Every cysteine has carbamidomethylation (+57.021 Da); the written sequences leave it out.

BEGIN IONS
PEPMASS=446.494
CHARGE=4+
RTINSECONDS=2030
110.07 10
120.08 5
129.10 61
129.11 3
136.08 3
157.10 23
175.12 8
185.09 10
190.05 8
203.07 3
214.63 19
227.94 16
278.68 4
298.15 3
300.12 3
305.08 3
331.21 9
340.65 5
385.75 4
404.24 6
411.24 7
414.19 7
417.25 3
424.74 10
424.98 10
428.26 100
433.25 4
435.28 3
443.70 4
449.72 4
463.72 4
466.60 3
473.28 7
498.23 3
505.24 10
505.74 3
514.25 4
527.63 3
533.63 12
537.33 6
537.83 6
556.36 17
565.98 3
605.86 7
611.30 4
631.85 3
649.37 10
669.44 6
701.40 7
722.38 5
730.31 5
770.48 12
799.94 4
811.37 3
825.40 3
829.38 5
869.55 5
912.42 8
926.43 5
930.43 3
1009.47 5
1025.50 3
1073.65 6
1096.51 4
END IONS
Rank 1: SPSDVSHGFVTIKPGVR
Posterior probability: 99%
Mods: none | Molecular formula: C79H127N23O24 | Calculated monoisotopic mass: 1781.9424 Da | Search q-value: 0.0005 | Neutral mass: 1781.947 Da | Peptide ends: one end was not made by the enzyme | Residues the ladder does not order: S3-V5, G8-F9, G15-V16
Matched peaks:
ion	m/z
H immonium	110.07
F immonium	120.08
R immonium	129.11
a2	157.10
y1	175.12
b2	185.09
int SD	203.07
y4^2	214.63
y5^2	278.68
int PSD	300.12
y3	331.21
y7^2	385.75
y11^3	404.24
y4-17	411.24
y16^4	424.74
y16^4 13C	424.98
y4	428.26
y12^3	433.25
y8^2	435.28
b10-18^2	498.23
y15^3	533.63
y10^2	537.33
y10^2 13C	537.83
y5	556.36
y16^3	565.98
y11^2	605.86
y12^2	649.37
y6	669.44
y7	770.48
y15^2	799.94
y8	869.55
y10	1073.65
b11-18	1096.51

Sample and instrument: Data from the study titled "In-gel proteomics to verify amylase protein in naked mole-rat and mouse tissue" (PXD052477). Species in the dataset: Mus musculus and Heterocephalus glaber. The sample: extract: in-gel tryptic digest. Proteolysis: trypsin. Instrument: Orbitrap Exploris 480, HCD.